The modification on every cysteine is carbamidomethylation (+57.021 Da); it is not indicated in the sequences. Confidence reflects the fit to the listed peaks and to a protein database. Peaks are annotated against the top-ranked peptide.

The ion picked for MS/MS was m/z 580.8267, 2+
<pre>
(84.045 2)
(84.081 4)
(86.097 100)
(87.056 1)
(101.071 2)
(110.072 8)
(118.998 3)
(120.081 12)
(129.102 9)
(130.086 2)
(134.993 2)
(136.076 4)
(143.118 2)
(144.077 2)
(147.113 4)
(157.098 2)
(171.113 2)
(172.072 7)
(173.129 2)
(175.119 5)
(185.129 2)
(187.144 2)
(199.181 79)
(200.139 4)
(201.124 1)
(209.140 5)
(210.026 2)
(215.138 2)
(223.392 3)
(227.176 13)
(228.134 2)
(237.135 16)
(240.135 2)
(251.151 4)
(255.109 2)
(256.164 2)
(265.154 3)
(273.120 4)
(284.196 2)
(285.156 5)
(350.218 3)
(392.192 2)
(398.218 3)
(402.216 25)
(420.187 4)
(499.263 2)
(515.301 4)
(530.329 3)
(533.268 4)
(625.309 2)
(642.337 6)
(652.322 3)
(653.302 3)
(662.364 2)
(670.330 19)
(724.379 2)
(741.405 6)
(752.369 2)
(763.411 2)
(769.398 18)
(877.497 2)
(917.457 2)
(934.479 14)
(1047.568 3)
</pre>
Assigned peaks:
265.15  y2
402.22  y3
515.30  y4
662.36  y5
763.41  y6
934.48  y8
1047.57  y9
227.18  b2
284.20  b3
917.46  y8-NH3
199.18  a2
143.12  int IG-CO
144.08  int GN-CO
171.11  int IG
172.07  int GN
209.14  int HV-CO
237.14  int HV
251.15  int IH
255.11  int GNT-H2O
273.12  int GNT
285.16  int IGN
350.22  int IHV
398.22  int FIH
420.19  int GNTF
499.26  int TFIH
86.10  immonium L/I
87.06  immonium N
110.07  immonium H
120.08  immonium F
Call: IIGNTFIHVF [almost certain]
Elemental formula: C57H85N13O13
Theoretical neutral mass: 1159.6390 Da
Share of listed intensity explained: 72%
Backbone bonds with an ion: 8 of 9
Cleavage: one end was not made by the enzyme
Order taken from the database: V9-F10

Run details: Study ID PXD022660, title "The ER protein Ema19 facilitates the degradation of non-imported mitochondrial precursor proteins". Species listed for the study: Chlamydomonas reinhardtii and Saccharomyces cerevisiae. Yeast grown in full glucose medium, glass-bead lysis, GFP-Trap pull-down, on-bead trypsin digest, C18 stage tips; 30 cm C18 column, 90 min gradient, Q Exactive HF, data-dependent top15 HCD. Conditions of this sample: material: cell lysate; medium: full medium with 2% glucose; extract: GFP-Trap co-immunoprecipitation, on-bead tryptic digest. Proteins were subjected to digestion with trypsin. Tandem mass spectra were obtained on Q Exactive HF. Note that fragments of known charge are reported as if singly charged.